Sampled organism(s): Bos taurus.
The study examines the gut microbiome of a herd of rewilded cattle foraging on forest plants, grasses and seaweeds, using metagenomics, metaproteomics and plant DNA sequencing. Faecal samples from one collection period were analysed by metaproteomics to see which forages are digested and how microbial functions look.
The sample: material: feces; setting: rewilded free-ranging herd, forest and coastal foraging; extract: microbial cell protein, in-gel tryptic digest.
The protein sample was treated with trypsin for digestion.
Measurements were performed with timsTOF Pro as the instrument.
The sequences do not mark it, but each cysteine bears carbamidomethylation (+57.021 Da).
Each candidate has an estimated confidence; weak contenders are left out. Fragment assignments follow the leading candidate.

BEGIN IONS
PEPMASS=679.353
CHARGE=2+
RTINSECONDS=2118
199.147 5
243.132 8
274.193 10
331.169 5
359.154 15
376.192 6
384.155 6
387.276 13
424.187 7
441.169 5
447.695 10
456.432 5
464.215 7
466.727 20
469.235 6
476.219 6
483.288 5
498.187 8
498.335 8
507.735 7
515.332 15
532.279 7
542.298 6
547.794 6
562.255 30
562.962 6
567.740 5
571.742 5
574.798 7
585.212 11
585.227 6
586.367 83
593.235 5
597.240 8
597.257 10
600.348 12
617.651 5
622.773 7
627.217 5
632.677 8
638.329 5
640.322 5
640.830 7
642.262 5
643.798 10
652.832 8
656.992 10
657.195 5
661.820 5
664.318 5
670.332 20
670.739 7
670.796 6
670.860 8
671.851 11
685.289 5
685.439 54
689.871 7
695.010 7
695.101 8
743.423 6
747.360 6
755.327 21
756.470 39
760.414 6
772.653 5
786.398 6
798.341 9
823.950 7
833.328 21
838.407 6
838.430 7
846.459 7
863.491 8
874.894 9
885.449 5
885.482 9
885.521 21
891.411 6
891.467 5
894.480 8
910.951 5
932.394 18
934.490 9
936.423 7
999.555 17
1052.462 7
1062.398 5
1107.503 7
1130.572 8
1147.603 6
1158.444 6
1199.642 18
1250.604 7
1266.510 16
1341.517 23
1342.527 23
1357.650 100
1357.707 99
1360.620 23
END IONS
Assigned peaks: y2 +VR (274.193); y3 +L (387.276); y4 +Q (515.332); y5 +A (586.367); y6 +V (685.439); y7 +A (756.470); y8 +E (885.521); y9 +N (999.555); y11 +AE (1199.642); b4 (359.154); b6-17 (585.212); b8-17 (755.327); precursor (1357.707)
Top hit: SAAENEAVAQLVR
How sure: 0.99
Modifications: none; Calculated mass: 1356.6997 Da; Protein match: Collectin-46 (CL46, Q8MHZ9); Measured neutral mass: 1356.691 Da; Order taken from the database: S1-A2, A3-E4, V12-R13